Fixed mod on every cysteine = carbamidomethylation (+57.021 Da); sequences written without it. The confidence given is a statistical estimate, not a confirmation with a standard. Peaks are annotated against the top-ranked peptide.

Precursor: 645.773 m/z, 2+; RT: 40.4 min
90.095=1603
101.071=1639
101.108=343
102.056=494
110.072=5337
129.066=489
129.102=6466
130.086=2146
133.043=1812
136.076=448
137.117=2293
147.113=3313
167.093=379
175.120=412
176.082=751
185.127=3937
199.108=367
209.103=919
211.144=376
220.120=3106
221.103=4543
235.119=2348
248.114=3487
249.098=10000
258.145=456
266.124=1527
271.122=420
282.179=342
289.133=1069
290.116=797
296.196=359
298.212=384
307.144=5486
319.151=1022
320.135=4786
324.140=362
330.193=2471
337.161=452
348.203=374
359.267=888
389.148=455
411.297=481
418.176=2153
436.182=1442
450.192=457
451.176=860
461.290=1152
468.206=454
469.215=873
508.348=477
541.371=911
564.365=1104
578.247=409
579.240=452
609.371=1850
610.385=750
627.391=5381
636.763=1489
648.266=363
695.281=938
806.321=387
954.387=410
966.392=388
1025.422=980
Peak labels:
y_1 +K: 147.113
y_2 +C: 307.144
y_3 +Q[Deamidated]: 436.182
y_5 +CV: 695.281
y_7 +MQ: 954.387
y_8 +A: 1025.422
b_2 +QH: 266.124
b_3 +A: 337.161
b_4 +M: 468.206
y_1-H2O: 129.102
y_1-NH3: 130.086
y_2-H2O: 289.133
y_2-NH3: 290.116
y_3-H2O: 418.176
y_6-NH3: 806.321
b_2-H2O: 248.114
b_2-NH3: 249.098
b_3-H2O: 319.151
b_3-NH3: 320.135
b_4-H2O: 450.192
b_4-NH3: 451.176
b_5-H2O: 578.247
b_5-NH3: 579.240
b_8-H2O: 966.392
a_1: 101.071
p-H2O(2+): 636.763
internal HA: 209.103
internal CVQ[Deamidated]: 389.148
Imm-K: 101.108
Imm-H: 110.072
Imm-C(cam): 133.043
Sequences that fit:
- QHAMQCVQ[Deamidated]CK - 0.99
Mods: deamidation on Q8; Formula: C50H83N17O17S3; Intensity explained: 60%; Backbone bonds with an ion: 7 of 9; Source protein: Four and a half LIM domains protein 2 (FHL2, Q14192); Order taken from the database: Q1-H2, C6-V7

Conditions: Sample species: Homo sapiens. Recorded for this sample: material: eutopic endometrial stromal cells; method: SILAC spike-in standard, Q Exactive LC-MS/MS. Digestion enzyme: trypsin. These are HCD spectra.